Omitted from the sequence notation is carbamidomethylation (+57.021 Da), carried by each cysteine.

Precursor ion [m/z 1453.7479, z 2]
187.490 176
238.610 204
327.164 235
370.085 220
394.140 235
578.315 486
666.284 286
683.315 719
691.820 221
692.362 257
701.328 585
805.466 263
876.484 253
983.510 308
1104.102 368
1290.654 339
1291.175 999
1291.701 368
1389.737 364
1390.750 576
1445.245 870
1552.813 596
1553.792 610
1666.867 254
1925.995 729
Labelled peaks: 578.315 is y6, 692.362 is y7, 876.484 is y9, 1389.737 is y14, 1552.813 is y15, 1290.654 is y25^2, 327.164 is b4, 701.328 is b7, 683.315 is b7-H2O, 1445.245 is precursor-NH3^2, 1390.750 is y14 iso1
Top candidate: PAGTPNYPALSTAIYTNINAALNGSTSVK [highly likely, 90%]
Modified residues: none
Calculated mass: 2905.4822 Da
Error: -0.3 ppm
Share of listed intensity explained: 50%
Backbone bonds with an ion: 7 of 28
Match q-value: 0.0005
Taxon: Ferrimicrobium acidiphilum
Neutral mass: 2905.481 Da
Order not fixed by the main ion series: P1-T4, P5-Y7, P8-I14, T16-A20, A21-L22, G24-K29

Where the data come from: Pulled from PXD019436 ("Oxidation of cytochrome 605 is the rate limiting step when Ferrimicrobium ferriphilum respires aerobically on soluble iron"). In terms of species, the sample is from Ferrimicrobium acidiphilum DSM 19497. Sample details: strain: DSM 19497; material: cells. The proteins were cleaved with trypsin. Spectra were recorded on Orbitrap Fusion using HCD fragmentation.